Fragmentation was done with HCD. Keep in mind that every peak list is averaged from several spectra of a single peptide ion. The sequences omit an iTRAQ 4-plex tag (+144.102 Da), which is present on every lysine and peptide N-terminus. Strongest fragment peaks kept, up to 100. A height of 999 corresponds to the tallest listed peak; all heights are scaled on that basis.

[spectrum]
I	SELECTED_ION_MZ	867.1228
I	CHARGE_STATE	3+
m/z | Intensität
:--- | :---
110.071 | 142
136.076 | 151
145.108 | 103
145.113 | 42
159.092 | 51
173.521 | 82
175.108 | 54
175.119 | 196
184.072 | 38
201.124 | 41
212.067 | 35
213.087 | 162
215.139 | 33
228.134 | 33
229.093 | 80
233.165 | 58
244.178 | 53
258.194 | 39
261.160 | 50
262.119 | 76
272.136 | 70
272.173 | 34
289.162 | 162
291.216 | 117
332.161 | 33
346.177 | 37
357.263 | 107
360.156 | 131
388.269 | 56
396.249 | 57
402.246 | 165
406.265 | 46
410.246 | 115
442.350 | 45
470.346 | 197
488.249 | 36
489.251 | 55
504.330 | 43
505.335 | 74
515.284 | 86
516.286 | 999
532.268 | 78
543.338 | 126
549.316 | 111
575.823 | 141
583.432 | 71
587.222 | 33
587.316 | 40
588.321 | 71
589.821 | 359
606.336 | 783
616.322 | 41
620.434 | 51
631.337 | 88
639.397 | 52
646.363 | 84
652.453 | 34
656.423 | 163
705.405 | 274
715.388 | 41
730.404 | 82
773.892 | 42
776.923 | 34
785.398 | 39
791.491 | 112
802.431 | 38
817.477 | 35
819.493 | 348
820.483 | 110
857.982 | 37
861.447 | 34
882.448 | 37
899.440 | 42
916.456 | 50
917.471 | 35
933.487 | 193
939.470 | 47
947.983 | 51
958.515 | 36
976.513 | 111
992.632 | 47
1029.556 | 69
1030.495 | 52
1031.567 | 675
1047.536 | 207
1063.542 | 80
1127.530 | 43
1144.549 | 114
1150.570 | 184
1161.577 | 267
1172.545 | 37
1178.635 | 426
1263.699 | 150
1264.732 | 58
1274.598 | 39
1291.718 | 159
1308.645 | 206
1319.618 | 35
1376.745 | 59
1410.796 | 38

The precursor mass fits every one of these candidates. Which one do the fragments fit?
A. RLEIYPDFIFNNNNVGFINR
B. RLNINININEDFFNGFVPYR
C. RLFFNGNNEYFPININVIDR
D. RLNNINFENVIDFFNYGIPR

A, RLEIYPDFIFNNNNVGFINR.

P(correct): 99%
Peak identities: immonium Y = 136.076 | whole tag = 145.108 | y1+ = 175.119 | internal-PD = 213.087 | internal-IN = 228.134 | internal-NN = 229.093 | internal-FI-CO = 233.165 | internal-FI = 261.160 | internal-FN = 262.119 | y2-NH3+ = 272.136 | b3++ = 272.173 | y2+ = 289.162 | internal-PDF = 360.156 | y3+ = 402.246 | b5++ = 410.246 | internal-IFNN = 489.251 | b7++ = 516.286 | b3+ = 543.338 | y4+ = 549.316 | b8++ = 589.821 | y5+ = 606.336 | b4-NH3+ = 639.397 | b9++ = 646.363 | b4+ = 656.423 | y6+ = 705.405 | b11++ = 776.923 | a5+ = 791.491 | b5+ = 819.493 | b5+ iso1 = 820.483 | prec-NH3+++ = 861.447 | b13-NH3++ = 882.448 | y8-NH3+ = 916.456 | y8-NH3+ iso1 = 917.471 | y8+ = 933.487 | b14-NH3++ = 939.470 | b14++ = 947.983 | b7+ = 1031.567 | y9+ = 1047.536 | y10-NH3+ = 1144.549 | y10+ = 1161.577 | b8+ = 1178.635 | b9+ = 1291.718 | y11+ = 1308.645